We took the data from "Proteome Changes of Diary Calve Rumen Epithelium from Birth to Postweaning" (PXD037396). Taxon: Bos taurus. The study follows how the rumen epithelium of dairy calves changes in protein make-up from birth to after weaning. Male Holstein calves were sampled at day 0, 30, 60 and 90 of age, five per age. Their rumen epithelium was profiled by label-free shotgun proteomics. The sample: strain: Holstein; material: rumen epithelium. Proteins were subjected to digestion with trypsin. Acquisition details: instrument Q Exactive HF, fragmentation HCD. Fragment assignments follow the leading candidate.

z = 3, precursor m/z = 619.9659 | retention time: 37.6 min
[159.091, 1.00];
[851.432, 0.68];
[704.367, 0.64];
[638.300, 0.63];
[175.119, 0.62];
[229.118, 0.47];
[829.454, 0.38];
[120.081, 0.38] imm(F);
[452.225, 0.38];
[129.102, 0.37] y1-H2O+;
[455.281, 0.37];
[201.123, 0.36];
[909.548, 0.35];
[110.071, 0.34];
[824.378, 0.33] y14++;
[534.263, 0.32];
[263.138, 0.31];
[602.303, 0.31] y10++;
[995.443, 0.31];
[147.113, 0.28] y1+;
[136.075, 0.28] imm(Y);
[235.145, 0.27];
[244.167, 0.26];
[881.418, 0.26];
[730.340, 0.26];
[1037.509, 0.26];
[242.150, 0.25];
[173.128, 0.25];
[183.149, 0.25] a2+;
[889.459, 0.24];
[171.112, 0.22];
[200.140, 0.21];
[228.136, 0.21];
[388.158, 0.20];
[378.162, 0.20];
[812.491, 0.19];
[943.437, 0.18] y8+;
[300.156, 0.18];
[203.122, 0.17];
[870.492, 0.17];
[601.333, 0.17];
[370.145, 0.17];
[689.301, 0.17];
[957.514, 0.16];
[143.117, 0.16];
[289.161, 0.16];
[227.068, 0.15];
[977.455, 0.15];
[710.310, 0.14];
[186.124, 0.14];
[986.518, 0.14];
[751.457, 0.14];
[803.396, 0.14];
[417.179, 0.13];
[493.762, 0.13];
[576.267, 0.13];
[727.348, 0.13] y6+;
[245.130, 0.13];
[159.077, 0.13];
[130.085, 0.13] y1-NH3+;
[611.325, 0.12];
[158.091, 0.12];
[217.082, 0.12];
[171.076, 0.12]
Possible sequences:
1) IPPSEMFLSESDKYSK, 0.90
Elemental formula: C83H128N18O28S | Monoisotopic mass: 1856.8866 Da | Precursor error: -5.8 ppm | Intensity explained: 16% | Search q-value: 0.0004 | From protein: Cysteine--tRNA ligase, cytoplasmic (CARS1, A0AAF6DLF4) | Organism: Bos taurus | Precursor neutral mass: 1856.876 Da | Order taken from the database: I1-P2, P3-M6, F7-L8, S9-E10, S11-S15